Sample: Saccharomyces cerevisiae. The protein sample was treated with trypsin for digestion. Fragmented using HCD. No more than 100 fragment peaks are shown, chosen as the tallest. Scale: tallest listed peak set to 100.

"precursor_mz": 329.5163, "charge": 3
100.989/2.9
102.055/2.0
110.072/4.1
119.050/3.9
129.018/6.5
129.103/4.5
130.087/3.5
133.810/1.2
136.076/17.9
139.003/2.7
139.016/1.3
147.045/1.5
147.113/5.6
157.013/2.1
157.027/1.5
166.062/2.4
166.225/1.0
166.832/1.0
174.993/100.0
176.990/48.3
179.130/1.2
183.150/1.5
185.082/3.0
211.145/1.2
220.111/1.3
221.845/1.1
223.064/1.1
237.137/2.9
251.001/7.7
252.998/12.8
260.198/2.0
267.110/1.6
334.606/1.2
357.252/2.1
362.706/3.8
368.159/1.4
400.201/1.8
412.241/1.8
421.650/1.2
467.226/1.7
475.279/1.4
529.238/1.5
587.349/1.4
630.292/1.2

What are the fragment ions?
147.113	y1
260.198	y2
357.252	y3
179.130	y3++
587.349	y5
362.706	y6++
412.241	y7++
400.201	b3
529.238	b4
630.292	b5
129.103	y1-H2O
130.087	y1-NH3
102.055	imm(E)
110.072	imm(H)
136.076	imm(Y)

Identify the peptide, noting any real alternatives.
YVHETPLK (99%)

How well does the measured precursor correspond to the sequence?
Theory gives m/z 329.5150; the error is then +3.8 ppm.

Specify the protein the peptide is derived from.
Probable 2-methylcitrate dehydratase (PDH1, Q12428), residues 47 to 54.

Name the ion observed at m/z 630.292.
m/z 630.292, ion b5, the first 5 residues (YVHET), charge 1+.

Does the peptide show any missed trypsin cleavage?
No missed sites.